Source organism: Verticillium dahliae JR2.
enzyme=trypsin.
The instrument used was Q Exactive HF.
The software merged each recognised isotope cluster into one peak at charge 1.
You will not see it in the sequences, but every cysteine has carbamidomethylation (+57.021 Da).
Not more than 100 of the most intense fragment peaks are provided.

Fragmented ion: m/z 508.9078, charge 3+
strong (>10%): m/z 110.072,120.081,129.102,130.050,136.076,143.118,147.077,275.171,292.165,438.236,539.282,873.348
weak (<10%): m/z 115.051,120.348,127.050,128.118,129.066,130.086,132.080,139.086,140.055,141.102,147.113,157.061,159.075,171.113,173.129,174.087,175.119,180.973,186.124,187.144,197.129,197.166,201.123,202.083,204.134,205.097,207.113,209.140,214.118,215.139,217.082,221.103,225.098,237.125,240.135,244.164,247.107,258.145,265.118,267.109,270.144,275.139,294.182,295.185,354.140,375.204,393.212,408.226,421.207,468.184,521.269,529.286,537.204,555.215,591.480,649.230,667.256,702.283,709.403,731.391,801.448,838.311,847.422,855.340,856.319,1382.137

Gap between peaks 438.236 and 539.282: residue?
The spacing comes out at 101.046. That corresponds to threonine (T), residue mass 101.048.

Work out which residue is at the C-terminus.
Glutamine [Q].

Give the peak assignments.
110.072 is immonium H, 115.051 is int(GG), 120.081 is immonium F, 129.066 is y1-18, 130.050 is y1-17, 136.076 is immonium Y, 143.118 is int(GL-28), 147.077 is y1, 171.113 is int(GL), 174.087 is a2, 187.144 is int(LT-28), 197.129 is int(LT-18), 202.083 is b2, 205.097 is int(FG), 215.139 is int(LT), 217.082 is int(SE), 225.098 is int(HS), 237.125 is int(TY-28), 247.107 is int(TY-18), 258.145 is y2-17, 265.118 is int(TY), 267.109 is int(EH), 270.144 is y4(2+), 275.171 is y2, 292.165 is int(YK), 354.140 is int(SEH), 375.204 is int(TYK-18), 393.212 is int(TYK), 421.207 is y3-17, 438.236 is y3, 468.184 is b4, 521.269 is y4-18, 537.204 is b5-18, 539.282 is y4, 555.215 is b5, 702.283 is b6, 855.340 is b9-18, 856.319 is b9-17, 873.348 is b9

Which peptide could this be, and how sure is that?
NSEHSFGGGLTYKQ (99%)

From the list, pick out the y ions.
y1, y2, y3 and y4.